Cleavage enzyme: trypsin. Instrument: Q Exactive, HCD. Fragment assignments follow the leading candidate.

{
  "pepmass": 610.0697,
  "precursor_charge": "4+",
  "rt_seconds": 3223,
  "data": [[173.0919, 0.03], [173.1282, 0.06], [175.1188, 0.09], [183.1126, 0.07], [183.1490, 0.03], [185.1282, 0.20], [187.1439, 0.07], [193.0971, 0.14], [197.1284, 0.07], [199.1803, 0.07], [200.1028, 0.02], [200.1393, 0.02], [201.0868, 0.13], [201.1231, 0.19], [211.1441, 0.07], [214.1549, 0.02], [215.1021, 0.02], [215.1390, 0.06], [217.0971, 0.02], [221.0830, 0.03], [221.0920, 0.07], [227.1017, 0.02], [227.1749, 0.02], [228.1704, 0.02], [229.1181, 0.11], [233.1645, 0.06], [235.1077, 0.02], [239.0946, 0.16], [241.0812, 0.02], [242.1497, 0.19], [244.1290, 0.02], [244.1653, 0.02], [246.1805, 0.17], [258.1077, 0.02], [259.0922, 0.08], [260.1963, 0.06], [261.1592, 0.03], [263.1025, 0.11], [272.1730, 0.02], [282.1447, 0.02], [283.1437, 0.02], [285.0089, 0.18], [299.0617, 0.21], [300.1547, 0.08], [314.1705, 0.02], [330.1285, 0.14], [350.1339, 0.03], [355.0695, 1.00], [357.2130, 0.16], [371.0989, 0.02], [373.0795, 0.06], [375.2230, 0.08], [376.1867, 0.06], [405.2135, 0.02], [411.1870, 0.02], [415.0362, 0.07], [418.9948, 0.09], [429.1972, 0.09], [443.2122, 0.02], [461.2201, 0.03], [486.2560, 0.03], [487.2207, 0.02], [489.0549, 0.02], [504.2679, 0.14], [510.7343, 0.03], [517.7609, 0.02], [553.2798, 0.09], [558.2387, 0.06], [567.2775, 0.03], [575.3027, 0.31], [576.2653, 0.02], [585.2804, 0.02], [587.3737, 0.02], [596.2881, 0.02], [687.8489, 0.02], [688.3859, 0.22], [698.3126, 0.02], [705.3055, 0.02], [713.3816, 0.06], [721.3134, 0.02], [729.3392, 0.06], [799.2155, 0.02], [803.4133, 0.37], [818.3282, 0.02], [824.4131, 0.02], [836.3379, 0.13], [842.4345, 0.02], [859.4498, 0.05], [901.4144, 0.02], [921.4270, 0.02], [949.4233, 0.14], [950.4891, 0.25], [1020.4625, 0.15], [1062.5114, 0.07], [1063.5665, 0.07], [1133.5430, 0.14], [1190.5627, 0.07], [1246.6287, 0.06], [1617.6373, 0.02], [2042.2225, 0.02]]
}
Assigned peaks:
y_2 +VK: 246.1805
y_3 +E: 375.2230
y_4 +E: 504.2679
y_5 +A: 575.3027
y_6 +L: 688.3859
y_7 +D: 803.4133
y_8 +F: 950.4891
y_9 +I: 1063.5665
b_2 +AI: 185.1282
b_3 +G: 242.1497
b_4 +Y: 405.2135
b_9: 1020.4625
b_9 2+: 510.7343
b_10 +I: 1133.5430
b_10 2+: 567.2775
b_11 +L: 1246.6287
b_12 2+ +Q: 687.8489
y_2-H2O: 228.1704
y_3-H2O: 357.2130
y_4-H2O: 486.2560
a_3: 214.1549
int DLA: 300.1547
int LAE: 314.1705
int AEE: 330.1285
int GYE: 350.1339
int IFD: 376.1867
int DLAE: 429.1972
int LAEE: 443.2122
Top hit: AIGYEQDKDILQIFDLAEEVK
Confidence: 0.99
PTMs: none
Monoisotopic mass: 2436.2424 Da
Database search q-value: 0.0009
Precursor neutral mass: 2436.250 Da
Order not fixed by the main ion series: A1-I2, E5-D9, V20-K21